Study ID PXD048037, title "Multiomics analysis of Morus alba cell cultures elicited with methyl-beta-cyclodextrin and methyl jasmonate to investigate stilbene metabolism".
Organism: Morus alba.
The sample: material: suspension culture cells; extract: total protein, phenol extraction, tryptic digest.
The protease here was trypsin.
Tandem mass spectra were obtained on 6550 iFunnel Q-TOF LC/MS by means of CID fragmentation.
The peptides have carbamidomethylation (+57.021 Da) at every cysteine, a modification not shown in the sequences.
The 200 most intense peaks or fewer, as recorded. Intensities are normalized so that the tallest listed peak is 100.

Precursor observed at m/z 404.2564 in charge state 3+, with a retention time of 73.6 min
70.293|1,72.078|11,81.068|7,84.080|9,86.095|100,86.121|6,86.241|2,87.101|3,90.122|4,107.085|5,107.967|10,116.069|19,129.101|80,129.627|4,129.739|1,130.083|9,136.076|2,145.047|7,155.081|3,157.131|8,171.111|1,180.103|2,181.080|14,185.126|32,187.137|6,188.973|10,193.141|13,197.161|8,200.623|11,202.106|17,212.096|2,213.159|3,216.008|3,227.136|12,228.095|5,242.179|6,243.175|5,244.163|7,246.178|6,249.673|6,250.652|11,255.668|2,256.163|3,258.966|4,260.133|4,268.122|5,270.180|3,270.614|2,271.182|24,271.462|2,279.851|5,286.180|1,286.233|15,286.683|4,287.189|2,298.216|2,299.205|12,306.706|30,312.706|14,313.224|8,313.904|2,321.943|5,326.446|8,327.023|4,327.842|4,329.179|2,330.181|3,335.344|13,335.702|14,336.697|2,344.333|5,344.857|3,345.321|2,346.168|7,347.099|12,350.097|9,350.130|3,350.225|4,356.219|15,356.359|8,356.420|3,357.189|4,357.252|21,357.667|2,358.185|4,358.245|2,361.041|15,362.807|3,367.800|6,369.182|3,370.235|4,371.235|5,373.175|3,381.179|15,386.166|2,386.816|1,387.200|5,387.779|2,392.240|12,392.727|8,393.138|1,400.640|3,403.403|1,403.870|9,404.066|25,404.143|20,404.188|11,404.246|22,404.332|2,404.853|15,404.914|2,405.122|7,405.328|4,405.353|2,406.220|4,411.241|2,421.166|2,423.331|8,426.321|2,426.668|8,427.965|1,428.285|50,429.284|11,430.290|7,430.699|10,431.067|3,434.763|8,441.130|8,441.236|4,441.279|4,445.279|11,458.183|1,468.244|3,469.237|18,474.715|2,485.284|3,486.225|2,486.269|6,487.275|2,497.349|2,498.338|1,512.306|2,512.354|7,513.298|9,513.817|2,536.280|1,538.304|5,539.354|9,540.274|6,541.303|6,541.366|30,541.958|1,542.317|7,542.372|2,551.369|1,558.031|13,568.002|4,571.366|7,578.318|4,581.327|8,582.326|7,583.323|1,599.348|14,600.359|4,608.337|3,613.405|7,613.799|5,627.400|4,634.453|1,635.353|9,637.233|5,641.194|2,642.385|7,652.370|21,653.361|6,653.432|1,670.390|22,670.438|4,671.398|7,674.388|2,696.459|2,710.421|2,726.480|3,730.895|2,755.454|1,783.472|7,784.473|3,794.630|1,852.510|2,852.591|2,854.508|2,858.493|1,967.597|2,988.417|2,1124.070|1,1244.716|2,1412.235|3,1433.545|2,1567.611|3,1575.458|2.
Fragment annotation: 116.069 y1 +P, 244.163 y2 +K, 357.252 y3 +L, 428.285 y4 +A, 541.366 y5 +L, 306.706 y6^2 +A, 330.181 b3 +[Carbamyl]-SAK, 486.269 b5 +VG, 599.348 b6 +L, 670.390 b7 +A, 335.702 b7^2, 783.472 b8 +L, 392.240 b8^2, 854.508 b9 +A, 967.597 b10 +L, 227.136 y2-NH3, 411.241 b4-H2O, 469.237 b5-NH3, 652.370 b7-H2O, 653.361 b7-NH3, 256.163 internal ALA, 270.180 internal VGL, 299.205 internal AKV, 313.224 internal ALK, 72.078 imm. V, 84.080 imm. K-NH3, 86.095 imm. L/I, 429.284 y4 13C, 430.290 y4 13C2, 487.275 b5 13C, 542.372 y5 13C, 671.398 b7 13C, 784.473 b8 13C
Possible identities:
1. [Carbamyl]-SAKVGLALALKP (0.40)
2. SAK[Carbamyl]VGLALALKP (0.30)
The peaks do not settle the modification site.
Observed mass: 1209.747 Da